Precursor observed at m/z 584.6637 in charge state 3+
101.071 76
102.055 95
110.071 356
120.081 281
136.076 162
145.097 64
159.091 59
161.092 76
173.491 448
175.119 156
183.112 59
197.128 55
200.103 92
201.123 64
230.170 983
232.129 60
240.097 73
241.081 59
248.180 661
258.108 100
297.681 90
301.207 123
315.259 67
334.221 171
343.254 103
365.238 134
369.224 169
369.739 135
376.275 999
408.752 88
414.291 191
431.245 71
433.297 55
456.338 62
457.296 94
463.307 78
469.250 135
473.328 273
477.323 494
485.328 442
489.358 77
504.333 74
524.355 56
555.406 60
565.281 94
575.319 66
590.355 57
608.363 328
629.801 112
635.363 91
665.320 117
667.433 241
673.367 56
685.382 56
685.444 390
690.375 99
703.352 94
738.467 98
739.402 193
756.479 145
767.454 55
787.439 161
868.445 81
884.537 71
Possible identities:
- (tmt)-AIAVTAQEMMTK(tmt) [firm]
Mass error: -2.0 ppm; Explained intensity: 46%; Bonds covered: 10 of 11; Observed mass: 1750.969 Da; Stretches of unproven order: V4-T5
Annotated peaks: 376.275 [y1]; 477.323 [y2]; 608.363 [y3]; 739.402 [y4]; 868.445 [y5]; 301.207 [b1]; 414.291 [b2]; 485.328 [b3]; 685.444 [b5]; 756.479 [b6]; 884.537 [b7]; 590.355 [y3-H2O]; 667.433 [b5-H2O]; 738.467 [b6-H2O]; 101.071 [imm(Q)]; 102.055 [imm(E)]; 230.170 [cleaved tag]

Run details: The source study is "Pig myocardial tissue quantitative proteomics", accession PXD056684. The sample was sourced from Sus scrofa domesticus. Sample details: strain: Large White; material: myocardial tissue. Protease used: trypsin. Acquisition details: instrument Orbitrap Fusion, fragmentation HCD.